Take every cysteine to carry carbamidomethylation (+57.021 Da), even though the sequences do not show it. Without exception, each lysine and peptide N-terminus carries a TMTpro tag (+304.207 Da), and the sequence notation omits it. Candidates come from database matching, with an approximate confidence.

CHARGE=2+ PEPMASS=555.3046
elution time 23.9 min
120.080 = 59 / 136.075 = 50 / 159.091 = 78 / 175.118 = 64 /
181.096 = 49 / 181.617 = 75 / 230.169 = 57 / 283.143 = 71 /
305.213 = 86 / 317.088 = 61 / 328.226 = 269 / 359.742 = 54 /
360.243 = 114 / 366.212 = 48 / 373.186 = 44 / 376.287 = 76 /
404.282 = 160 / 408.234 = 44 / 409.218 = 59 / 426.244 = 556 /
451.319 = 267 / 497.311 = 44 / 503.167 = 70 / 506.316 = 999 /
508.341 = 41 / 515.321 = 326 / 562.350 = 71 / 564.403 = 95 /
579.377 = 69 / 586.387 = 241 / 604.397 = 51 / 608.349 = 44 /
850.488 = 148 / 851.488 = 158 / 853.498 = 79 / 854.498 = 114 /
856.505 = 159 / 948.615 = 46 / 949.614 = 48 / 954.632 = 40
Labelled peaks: 175.118 (y1 +R); 426.244 (y4 +PPG); 404.282 (b1 +V); 408.234 (y4-H2O); 409.218 (y4-NH3); 608.349 (y6-H3PO4); 586.387 (b3-H3PO4); 376.287 (a1); 506.316 (precursor-H3PO4++); 305.213 (whole tag)
Best match: VLS[Phospho]PPGR
Confidence: very high, 98%
Mods: phosphorylation on S3
Chemical formula: C40[13C]7H82N11[15N]2O15P
Calculated monoisotopic mass: 1108.5967 Da
Taxon: Homo sapiens
Precursor neutral mass: 1108.595 Da

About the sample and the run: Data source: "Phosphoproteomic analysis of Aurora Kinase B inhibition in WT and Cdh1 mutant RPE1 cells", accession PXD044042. Species of origin: Homo sapiens. Experimental condition: strain: RPE1; material: cells; tmt mix: wild type and Cdh1 mutant, barasertib and untreated. Digestion of the proteins employed trypsin. Acquired on Orbitrap Eclipse with HCD.